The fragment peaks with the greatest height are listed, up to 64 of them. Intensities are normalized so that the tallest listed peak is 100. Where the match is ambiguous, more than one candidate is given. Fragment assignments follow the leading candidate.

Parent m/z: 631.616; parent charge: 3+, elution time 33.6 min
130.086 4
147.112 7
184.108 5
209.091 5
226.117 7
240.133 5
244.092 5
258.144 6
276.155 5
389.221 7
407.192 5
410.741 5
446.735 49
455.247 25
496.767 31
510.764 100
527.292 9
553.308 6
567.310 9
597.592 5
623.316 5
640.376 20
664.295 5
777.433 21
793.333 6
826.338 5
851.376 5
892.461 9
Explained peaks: y1 +K (147.112); y2 +E (276.155); y3 +M (407.192); y6 +AAD (664.295); y7 +E (793.333); y1-NH3 (130.086); y2-H2O (258.144); b2-NH3 (226.117)
Best hit: NKEEAYDHLEAADMEK
How sure: fairly confident, 90%
Alternative assignments: -
Modified residues: none; Share of listed intensity explained: 12%; Cleavages seen: 5 of 15; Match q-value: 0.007; Precursor neutral mass: 1891.826 Da

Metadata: The sample material stems from Xenopus laevis. The protease here was trypsin. Source instrument: Q Exactive Plus.